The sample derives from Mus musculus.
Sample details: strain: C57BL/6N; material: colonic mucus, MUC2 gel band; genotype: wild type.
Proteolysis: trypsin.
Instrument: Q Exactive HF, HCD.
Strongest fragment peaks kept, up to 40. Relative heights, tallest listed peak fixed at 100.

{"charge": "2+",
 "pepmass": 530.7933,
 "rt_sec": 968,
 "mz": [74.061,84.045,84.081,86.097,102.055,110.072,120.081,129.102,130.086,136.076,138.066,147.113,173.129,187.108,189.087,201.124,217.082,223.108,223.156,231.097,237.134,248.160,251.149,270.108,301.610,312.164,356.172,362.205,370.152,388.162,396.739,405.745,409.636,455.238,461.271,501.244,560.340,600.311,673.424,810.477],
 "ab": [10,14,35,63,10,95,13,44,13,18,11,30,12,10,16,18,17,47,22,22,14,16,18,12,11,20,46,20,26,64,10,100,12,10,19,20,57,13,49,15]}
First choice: SYHIVVNTK - 0.99
PTMs: none
Elemental formula: C48H77N13O14
Monoisotopic mass: 1059.5713 Da
Precursor mass error: +0.7 ppm
Intensity explained: 75%
Source protein: Mucin-2 (Muc2, Q80Z19)
Species: Mus musculus
Peptide ends: one end was not made by the enzyme
Order not shown by the fragments: S1-Y2
Fragment ions:
147.11  y1
248.16  y2
362.21  y3
461.27  y4
560.34  y5
673.42  y6
810.48  y7
405.75  y7 2+
388.16  b3
501.24  b4
600.31  b5
129.10  y1-H2O
130.09  y1-NH3
396.74  y7-H2O 2+
370.15  b3-H2O
223.11  a2
223.16  HI-CO internal
251.15  HI internal
74.06  immonium T
84.08  immonium K-NH3
86.10  immonium L/I
110.07  immonium H
136.08  immonium Y